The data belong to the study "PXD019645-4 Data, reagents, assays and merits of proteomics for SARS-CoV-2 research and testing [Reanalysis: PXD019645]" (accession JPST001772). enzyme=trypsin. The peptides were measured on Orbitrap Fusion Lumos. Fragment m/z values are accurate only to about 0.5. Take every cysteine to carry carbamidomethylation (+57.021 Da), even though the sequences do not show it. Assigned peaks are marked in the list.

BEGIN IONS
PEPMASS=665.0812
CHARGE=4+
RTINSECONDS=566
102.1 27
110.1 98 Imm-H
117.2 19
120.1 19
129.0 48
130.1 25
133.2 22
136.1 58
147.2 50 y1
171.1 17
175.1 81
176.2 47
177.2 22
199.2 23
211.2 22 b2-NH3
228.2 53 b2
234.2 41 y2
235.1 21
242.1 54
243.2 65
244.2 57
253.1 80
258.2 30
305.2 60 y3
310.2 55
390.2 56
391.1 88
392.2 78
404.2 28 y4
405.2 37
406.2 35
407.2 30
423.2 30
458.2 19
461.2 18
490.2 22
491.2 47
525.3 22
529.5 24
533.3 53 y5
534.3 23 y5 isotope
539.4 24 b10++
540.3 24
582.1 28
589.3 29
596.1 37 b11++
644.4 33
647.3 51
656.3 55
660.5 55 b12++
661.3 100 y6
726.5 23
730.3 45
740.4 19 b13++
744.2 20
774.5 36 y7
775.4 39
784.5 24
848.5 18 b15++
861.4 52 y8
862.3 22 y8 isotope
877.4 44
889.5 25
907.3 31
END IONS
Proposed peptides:
1. VQASHKPSEILECSETSLQEVASK (very high)
Modified residues: only the fixed ones
Calculated monoisotopic mass: 2656.3014 Da
Share of listed intensity explained: 31%
Order taken from the database: V1-Q2, A3-I10, S14-E15